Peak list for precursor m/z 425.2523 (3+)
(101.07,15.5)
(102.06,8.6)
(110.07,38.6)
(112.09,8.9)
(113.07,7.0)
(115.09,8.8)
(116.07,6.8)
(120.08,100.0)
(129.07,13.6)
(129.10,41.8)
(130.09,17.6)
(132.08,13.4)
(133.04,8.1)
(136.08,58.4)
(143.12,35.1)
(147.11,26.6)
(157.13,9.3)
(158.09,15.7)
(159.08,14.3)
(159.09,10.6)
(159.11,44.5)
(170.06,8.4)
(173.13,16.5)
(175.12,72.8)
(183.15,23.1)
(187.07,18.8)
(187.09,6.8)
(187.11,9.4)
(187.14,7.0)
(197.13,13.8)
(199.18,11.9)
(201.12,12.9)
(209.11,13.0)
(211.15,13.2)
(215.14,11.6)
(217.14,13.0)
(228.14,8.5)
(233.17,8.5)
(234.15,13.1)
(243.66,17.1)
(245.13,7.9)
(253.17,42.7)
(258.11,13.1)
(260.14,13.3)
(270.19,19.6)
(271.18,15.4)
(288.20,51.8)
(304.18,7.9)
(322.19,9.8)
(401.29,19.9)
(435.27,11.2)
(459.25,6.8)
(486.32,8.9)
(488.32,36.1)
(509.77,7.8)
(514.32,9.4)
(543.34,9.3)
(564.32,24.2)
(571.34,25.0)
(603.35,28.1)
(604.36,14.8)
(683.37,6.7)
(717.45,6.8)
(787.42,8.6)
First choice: SVDAALLSEIKK - 0.90
PTMs: none; Formula: C56H100N14O19; Calculated monoisotopic mass: 1272.7289 Da; Mass error: +4.8 ppm; Bonds covered: 4 of 11; From protein: Large ribosomal subunit protein eL6 (RPL6, A0A1D8PCX8); Position in protein: 140-151; Observed mass: 1272.735 Da
Fragment ions: 102.06 -> immonium E | 129.10 -> y1-H2O | 130.09 -> y1-NH3 | 147.11 -> y1 | 159.11 -> a2 | 187.11 -> b2 | 564.32 -> b11²⁺ | 604.36 -> y5 | 717.45 -> y6

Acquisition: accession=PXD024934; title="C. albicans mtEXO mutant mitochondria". The sample is from Candida albicans. Recorded for this sample: material: isolated mitochondria; extract: FASP trypsin digest. Peptides were produced with trypsin as the protease. Mass spectrometer: LTQ Orbitrap Elite. Fragmentation method: HCD.